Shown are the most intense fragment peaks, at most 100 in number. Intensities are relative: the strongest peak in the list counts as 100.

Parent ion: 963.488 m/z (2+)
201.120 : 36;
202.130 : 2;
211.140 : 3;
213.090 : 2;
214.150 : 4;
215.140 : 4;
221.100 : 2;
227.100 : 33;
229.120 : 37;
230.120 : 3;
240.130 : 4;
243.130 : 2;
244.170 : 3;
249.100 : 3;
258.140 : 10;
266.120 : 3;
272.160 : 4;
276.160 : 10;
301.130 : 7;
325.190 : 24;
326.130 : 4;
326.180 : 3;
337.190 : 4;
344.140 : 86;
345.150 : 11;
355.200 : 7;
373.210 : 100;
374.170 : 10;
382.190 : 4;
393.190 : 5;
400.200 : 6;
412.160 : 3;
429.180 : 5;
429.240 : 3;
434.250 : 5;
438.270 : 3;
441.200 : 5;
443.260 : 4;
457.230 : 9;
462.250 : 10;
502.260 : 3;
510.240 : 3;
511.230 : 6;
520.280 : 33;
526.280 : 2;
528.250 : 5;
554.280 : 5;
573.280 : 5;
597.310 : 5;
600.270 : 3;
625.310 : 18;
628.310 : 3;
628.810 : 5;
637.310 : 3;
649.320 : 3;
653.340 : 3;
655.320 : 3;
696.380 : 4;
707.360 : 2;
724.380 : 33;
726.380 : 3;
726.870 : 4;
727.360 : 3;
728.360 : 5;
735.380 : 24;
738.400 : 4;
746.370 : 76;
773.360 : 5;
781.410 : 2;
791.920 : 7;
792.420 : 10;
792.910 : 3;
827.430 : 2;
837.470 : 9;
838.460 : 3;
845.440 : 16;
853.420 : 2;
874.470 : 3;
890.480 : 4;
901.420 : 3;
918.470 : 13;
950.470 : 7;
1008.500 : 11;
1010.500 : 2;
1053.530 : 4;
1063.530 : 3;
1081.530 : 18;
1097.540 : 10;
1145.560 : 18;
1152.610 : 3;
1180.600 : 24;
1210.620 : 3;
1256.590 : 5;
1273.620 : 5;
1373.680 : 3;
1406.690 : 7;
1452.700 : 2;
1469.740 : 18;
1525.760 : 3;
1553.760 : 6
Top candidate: DLDLPVQHYVPEFPEK
Chance of being right: 0.99
Monoisotopic mass: 1924.9571 Da
Explained intensity: 75%
Measured neutral mass: 1924.961 Da
Peptide ends: one end was not made by the enzyme
Annotated peaks:
373.210 → y3
344.140 → b3
746.370 → y6
229.120 → b2
201.120 → a2
520.280 → y4
724.380 → int PVQHYV
1180.600 → b10
735.380 → y12++
625.310 → int PVQHY
1469.740 → y12
1081.530 → b9
1145.560 → y9
845.440 → y7
918.470 → b8
1008.500 → y8
276.160 → y2
792.420 → y13++ M+1
374.170 → int PEF
258.140 → y2-H2O
457.230 → b4
791.920 → y13++
355.200 → y3-H2O
1406.690 → b12
301.130 → int HY
1553.760 → b13
400.200 → int HYV
628.810 → y10-NH3++
554.280 → b5
728.360 → y6-H2O
1273.620 → y10
1256.590 → y10-NH3
573.280 → y9++
1053.530 → a9
326.130 → b3-H2O
726.870 → y12-NH3++
600.270 → int PEFPE
637.310 → y10++
628.310 → y10-H2O++
1152.610 → a10
502.260 → y4-H2O
1063.530 → b9-H2O
649.320 → y5
1525.760 → a13
726.380 → y12-H2O++
438.270 → int LPVQ
653.340 → b6
827.430 → y7-H2O
781.410 → b7
1452.700 → y12-NH3

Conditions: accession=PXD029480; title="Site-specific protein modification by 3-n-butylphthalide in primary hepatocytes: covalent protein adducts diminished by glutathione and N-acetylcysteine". The sample comes from Rattus norvegicus. Digestion: trypsin. Spectra from Q Exactive HF-X.